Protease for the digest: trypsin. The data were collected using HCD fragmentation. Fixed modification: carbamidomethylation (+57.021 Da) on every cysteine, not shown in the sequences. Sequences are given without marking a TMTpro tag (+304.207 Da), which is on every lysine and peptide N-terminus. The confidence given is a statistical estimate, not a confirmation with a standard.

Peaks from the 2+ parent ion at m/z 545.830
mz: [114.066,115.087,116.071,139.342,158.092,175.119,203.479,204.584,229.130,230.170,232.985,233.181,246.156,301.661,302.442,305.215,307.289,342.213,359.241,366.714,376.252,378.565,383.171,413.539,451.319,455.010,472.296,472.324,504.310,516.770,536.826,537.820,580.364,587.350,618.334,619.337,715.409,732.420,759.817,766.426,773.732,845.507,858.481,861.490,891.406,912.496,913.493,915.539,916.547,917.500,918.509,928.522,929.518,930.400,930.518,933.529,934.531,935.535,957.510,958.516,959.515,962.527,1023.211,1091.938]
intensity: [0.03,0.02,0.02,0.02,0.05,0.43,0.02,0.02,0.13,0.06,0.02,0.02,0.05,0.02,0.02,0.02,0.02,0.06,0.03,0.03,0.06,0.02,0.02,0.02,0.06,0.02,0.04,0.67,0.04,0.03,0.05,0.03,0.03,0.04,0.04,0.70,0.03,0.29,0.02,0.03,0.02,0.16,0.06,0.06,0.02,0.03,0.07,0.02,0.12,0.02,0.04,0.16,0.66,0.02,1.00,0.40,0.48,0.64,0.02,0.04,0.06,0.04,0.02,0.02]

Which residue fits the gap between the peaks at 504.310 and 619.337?
A difference of 115.027 is observed; it matches aspartate (D), residue mass 115.027.

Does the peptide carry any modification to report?
No, none to report.

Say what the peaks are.
y1-NH3 158.092 | y1 175.119 | y2-NH3 229.130 | y2 246.156 | cleaved tag 305.215 | y3-NH3 342.213 | y3 359.241 | b1 376.252 | y4 472.324 | b2 504.310 | precursor-H2O++ 536.826 | y5 587.350 | b3 619.337 | y6 715.409 | b4 732.420 | b5 845.507 | b6 916.547

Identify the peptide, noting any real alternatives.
{"AQDILAR": 0.99}

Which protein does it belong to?
Sodium/potassium-transporting ATPase subunit alpha-2 (Atp1a2, Q6PIE5), residues 66 to 72.

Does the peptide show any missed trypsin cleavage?
Missed sites: 0.